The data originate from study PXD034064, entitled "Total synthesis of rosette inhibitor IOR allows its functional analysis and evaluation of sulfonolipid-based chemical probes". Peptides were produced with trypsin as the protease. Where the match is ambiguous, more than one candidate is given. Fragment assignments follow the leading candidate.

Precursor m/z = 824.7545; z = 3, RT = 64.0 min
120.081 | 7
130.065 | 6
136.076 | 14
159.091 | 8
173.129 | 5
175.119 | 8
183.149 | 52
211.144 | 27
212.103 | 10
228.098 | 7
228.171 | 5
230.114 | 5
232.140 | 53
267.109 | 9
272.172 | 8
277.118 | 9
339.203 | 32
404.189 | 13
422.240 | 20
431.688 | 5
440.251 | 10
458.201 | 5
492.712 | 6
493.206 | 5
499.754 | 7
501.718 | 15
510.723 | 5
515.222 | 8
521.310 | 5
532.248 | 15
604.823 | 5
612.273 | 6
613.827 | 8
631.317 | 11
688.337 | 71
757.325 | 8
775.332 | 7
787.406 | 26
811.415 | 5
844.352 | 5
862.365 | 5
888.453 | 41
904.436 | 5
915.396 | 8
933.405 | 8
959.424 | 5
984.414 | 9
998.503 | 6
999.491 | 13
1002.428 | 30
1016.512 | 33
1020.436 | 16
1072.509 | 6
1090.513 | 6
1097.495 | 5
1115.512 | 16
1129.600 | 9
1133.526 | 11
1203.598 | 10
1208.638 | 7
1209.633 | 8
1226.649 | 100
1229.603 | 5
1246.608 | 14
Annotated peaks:
175.119 → y1
232.140 → y2
404.189 → y4
532.248 → y5
631.317 → y6
688.337 → y7
787.406 → y8
888.453 → y9
1016.512 → y10
1129.600 → y11
1226.649 → y12
613.827 → y12²⁺
267.109 → b2
612.273 → b5
775.332 → b6
862.365 → b7
431.688 → b7²⁺
933.405 → b8
1020.436 → b9
510.723 → b9²⁺
1133.526 → b10
1246.608 → b11
515.222 → y5-NH3
998.503 → y10-H2O
999.491 → y10-NH3
499.754 → y10-H2O²⁺
1208.638 → y12-H2O
1209.633 → y12-NH3
604.823 → y12-H2O²⁺
757.325 → b6-H2O
844.352 → b7-H2O
915.396 → b8-H2O
458.201 → b8-H2O²⁺
1002.428 → b9-H2O
501.718 → b9-H2O²⁺
1115.512 → b10-H2O
183.149 → internal-LP-CO
211.144 → internal-LP
212.103 → internal-QT-H2O
230.114 → internal-QT
339.203 → internal-PIQ
440.251 → internal-PIQT
136.076 → Y immonium
Sequences that fit: {"EHSK[Carbamyl]SYSASLLPIQTVGVQGDGR": "good"}
PTMs: carbamylation on K4; Theoretical neutral mass: 2471.2405 Da; Bond coverage: 18 of 22; Taxon: Salpingoeca rosetta; Precursor neutral mass: 2471.242 Da; Residues whose order the peaks leave open: E1-H2, S3-S5, G20-D21